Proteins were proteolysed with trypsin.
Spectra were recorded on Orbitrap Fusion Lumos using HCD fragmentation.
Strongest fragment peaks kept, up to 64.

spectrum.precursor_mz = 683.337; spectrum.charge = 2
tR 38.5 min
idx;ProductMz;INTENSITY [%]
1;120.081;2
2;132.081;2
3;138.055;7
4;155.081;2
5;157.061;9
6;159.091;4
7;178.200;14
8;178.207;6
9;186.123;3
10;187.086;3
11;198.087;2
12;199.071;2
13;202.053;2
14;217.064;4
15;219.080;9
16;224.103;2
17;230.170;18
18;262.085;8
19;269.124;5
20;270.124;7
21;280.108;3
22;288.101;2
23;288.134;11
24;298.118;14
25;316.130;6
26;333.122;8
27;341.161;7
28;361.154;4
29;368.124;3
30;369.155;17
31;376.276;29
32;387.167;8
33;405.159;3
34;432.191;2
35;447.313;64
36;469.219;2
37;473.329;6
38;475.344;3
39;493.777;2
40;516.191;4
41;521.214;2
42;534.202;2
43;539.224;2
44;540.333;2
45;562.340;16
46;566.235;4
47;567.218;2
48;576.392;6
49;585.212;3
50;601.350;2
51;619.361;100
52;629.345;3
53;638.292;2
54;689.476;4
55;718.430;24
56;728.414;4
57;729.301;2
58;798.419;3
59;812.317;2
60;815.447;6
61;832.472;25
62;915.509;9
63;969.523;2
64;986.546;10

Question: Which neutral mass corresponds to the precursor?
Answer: First m/z − 1.00728, then × 2: 1364.659 Da.

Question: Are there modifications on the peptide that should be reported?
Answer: Yes, it is modified: oxidation on M4 and a TMT 6/10/11-plex tag on K10.

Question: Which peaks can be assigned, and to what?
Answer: 376.276 y1 +K[TMT6plex], 447.313 y2 +A, 562.340 y3 +D, 619.361 y4 +G, 718.430 y5 +V, 832.472 y6 +N, 316.130 b2 +EW, 387.167 b3 +A, 534.202 b4 +M[Oxidation], 601.350 y4-H2O, 815.447 y6-NH3, 915.509 y7-CH4SO, 986.546 y8-CH4SO, 298.118 b2-H2O, 369.155 b3-H2O, 516.191 b4-H2O, 729.301 b6-H2O, 288.134 a2, 219.080 int(AM[Oxidation]), 262.085 int(M[Oxidation]N), 333.122 int(AM[Oxidation]N), 361.154 int(M[Oxidation]NV), 405.159 int(WAM[Oxidation]), 432.191 int(AM[Oxidation]NV), 159.091 immonium W, 230.170 tag ion

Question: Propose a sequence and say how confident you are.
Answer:
1) EWAM[Oxidation]NVGDAK[TMT6plex], probability 99%

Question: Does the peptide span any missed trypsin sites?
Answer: No, none.

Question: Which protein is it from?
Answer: Catechol O-methyltransferase (Comt, O88587), residues 80 to 89.